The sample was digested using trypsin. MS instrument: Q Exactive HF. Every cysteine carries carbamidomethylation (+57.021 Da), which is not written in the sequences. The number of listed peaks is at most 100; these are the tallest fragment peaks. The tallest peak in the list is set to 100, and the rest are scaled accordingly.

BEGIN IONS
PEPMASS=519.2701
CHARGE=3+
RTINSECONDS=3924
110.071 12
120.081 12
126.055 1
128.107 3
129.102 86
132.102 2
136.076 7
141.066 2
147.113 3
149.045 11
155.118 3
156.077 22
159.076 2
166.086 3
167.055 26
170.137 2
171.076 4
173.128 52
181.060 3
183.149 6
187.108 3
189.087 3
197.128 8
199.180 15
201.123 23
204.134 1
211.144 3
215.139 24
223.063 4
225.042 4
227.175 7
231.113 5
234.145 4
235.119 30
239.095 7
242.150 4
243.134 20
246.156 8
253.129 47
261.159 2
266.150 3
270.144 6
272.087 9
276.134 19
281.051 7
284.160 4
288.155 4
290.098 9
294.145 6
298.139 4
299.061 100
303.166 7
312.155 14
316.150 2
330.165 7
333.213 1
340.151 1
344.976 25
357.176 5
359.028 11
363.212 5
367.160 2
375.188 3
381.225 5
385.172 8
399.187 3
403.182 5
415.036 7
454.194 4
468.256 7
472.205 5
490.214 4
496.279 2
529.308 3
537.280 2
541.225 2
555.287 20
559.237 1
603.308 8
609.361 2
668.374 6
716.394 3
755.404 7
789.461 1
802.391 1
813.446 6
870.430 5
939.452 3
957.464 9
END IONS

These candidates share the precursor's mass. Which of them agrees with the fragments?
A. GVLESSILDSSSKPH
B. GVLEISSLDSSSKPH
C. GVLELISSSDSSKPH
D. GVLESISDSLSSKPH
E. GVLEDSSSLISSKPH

D
In terms of matched b and y ions, the counts are 6 for A, 7 for B, 5 for C, 9 for D and 6 for E.

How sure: 0.99
Fragment ions: 110.07 Imm-H, 129.10 a2+, 156.08 y1+, 235.12 y2-H2O+, 253.13 y2+, 270.14 int(SIS-H2O), 272.09 int(SDS-H2O), 288.16 int(SIS), 290.10 int(SDS), 298.14 int(ISD-H2O), 303.17 int(SSK), 312.16 int(LES-H2O), 316.15 int(ISD), 330.17 int(LES), 363.21 y3-H2O+, 375.19 int(SLSS), 381.23 y3+, 403.18 int(SISD), 468.26 y4+, 537.28 y5-H2O+, 555.29 y5+, 668.37 y6+, 755.40 y7+, 870.43 y8+, 939.45 y9-H2O+, 957.46 y9+